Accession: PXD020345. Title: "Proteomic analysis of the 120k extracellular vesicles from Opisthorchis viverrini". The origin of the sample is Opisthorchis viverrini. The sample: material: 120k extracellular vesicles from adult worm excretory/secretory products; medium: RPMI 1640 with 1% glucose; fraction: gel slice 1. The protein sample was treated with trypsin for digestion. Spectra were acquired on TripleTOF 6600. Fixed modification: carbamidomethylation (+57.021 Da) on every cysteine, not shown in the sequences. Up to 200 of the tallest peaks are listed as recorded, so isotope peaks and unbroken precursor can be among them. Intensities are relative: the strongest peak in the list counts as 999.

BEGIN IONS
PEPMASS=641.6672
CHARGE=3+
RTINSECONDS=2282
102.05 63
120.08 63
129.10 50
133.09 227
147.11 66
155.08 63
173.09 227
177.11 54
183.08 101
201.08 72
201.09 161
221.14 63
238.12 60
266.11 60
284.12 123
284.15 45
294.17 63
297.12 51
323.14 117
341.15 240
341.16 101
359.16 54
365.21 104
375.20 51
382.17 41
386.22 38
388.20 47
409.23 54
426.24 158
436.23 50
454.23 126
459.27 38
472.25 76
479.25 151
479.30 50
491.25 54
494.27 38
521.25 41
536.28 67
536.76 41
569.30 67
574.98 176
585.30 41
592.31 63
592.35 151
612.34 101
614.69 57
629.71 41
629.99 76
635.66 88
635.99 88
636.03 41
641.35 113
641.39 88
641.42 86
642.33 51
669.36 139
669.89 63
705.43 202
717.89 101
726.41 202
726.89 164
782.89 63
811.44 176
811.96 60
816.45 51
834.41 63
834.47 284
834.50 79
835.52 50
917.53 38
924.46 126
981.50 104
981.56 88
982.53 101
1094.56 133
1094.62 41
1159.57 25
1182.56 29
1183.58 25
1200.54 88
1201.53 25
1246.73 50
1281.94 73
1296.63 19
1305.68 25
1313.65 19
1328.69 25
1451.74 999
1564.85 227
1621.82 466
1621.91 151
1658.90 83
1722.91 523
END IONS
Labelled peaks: y1+ +K = 147.11, y5+ = 592.35, y6+ +L = 705.43, y7+ +E = 834.47, y8+ +M(+15.99) = 981.50, y8++ = 491.25, y11++ +DKI = 669.36, y12+ +N = 1451.74, y13+ +L = 1564.85, y14++ +G = 811.44, y15+ +T = 1722.91, y15+++ = 574.98, b2+ +EA = 201.09, b4+ +TG = 359.16, b5+ +L = 472.25, y1-H2O+ = 129.10, y7-H2O+ = 816.45, y7-NH3++ = 409.23, y15-CH4SO+ = 1658.90, b2-H2O+ = 183.08, b3-H2O+ = 284.12, b4-H2O+ = 341.15, b5-H2O+ = 454.23, b9-H2O+ = 924.46, b10-NH3++ = 536.76, b11-H2O+ = 1200.54, b11-NH3+ = 1201.53, b12-H2O+ = 1313.65, a2+ = 173.09, prec-H2O+++ = 635.66, immonium F = 120.08, prec-H2O+++ 13C = 635.99
Proposed sequence: EATGLNDKIM(+15.99)ELINAFK
Confidence in the match: 99%
Modified residues: oxidation on M10; Formula: C84H139N21O28S; Monoisotopic mass: 1921.9819 Da; Explained intensity: 51%; Cleavages seen: 10 of 16; From protein: Uncharacterized protein (T265_15836, A0A074YVH4); Protein positions: 60-76; Protein's organism: Opisthorchis viverrini; Measured neutral mass: 1921.980 Da; Order not shown by the fragments: E1-A2, D7-I9, I13-F16